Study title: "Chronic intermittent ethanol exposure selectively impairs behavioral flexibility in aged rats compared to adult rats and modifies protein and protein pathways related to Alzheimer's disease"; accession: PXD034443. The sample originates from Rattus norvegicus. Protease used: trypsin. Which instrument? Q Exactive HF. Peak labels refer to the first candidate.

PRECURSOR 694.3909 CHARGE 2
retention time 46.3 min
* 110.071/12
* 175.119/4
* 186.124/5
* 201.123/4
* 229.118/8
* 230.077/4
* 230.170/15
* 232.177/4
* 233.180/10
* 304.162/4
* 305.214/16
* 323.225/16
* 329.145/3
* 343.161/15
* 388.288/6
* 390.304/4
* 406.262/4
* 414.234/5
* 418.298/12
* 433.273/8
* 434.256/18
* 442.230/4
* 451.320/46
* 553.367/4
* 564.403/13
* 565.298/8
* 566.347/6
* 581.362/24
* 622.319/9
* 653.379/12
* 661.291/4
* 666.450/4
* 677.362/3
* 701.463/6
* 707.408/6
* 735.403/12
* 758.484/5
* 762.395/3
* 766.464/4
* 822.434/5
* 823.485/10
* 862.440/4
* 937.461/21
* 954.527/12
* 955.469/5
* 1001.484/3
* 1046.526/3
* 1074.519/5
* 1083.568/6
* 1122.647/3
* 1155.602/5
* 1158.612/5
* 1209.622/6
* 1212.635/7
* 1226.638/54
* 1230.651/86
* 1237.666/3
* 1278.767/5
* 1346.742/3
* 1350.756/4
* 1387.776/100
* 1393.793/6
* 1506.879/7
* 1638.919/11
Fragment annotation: y1 at 451.320 | y2 at 566.347 | y3 at 653.379 | y4 at 766.464 | y5 at 823.485 | y6 at 954.527 | b1 at 434.256 | b2 at 565.298 | b3 at 622.319 | b4 at 735.403 | b5 at 822.434 | b6 at 937.461 | a1 at 406.262 | a4 at 707.408 | parent at 1387.776 | intact tag at 305.214
Proposed sequence: (+304.21)-EMGLSDK(+304.21) (0.99)
Precursor error: -0.1 ppm
Share of listed intensity explained: 40%
Backbone bonds with an ion: 6 of 6
Protein match: Multiple PDZ domain protein (Mpdz, O55164)
Neutral mass: 1386.767 Da
Order not shown by the fragments: none